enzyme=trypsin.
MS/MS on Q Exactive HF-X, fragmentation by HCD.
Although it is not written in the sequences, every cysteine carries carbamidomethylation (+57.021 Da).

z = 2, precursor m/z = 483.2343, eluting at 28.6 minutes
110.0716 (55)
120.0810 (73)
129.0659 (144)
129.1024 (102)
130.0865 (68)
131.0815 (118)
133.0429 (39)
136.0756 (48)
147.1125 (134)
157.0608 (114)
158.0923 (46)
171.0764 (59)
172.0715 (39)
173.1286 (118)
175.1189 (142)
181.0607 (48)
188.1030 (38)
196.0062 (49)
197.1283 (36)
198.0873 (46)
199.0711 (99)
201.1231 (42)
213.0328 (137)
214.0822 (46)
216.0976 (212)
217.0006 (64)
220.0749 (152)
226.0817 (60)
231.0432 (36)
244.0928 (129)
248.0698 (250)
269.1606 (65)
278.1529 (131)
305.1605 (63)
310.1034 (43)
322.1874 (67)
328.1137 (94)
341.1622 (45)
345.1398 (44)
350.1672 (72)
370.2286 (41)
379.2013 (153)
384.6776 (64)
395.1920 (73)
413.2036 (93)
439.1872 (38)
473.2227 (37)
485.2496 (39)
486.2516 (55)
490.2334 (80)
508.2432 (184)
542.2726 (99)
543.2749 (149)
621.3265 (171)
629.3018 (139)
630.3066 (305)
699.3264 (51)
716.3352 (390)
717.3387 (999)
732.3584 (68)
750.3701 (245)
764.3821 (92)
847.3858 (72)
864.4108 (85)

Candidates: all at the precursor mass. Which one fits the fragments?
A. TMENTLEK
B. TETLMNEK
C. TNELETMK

C, sequence TNELETMK. Looking at matched b and y ions, we get 2 for A, 2 for B and 9 for C.

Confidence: confident
Matched peaks:
129.10,y1-H2O
130.09,y1-NH3
147.11,y1
188.10,a2
198.09,b2-H2O
199.07,b2-NH3
216.10,b2
278.15,y2
328.11,b3-NH3
345.14,b3
379.20,y3
473.22,internal-ELET
490.23,y4-H2O
508.24,y4
621.33,y5
732.36,y6-H2O
750.37,y6
847.39,y7-NH3
864.41,y7